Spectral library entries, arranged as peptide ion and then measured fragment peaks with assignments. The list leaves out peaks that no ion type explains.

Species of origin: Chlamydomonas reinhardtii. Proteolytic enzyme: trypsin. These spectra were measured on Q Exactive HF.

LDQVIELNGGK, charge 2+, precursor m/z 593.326
129.102	6	y1-H2O
201.125	5	a2
229.118	6	b2
261.155	6	y3
343.159	4	int DQV
357.177	26	b3
375.199	15	y4
471.254	5	y5-NH3
488.283	25	y5
584.318	11	p-H2O^2
617.321	48	y6
730.410	100	y7
829.473	36	y8
939.523	25	y9-H2O
Certainty: confident, 99%

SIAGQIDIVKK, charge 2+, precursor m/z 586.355
129.102	15	y1-H2O
147.112	9	y1
173.128	36	a2
201.123	12	b2
257.124	6	int AGQ
275.207	5	y2
311.169	5	b4-H2O
374.278	6	y3
602.386	17	y5
971.582	100	y9
Certainty: confident, 99%

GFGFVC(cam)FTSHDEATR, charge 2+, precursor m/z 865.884
120.081	2	imm F
175.119	3	y1
177.102	2	a2
205.097	2	b2
262.118	4	b3
476.247	4	y4
612.262	8	y10^2
815.359	28	b7
916.403	15	b8
1063.475	35	y9
1223.519	100	y10
1322.565	20	y11
Certainty: confident, 99%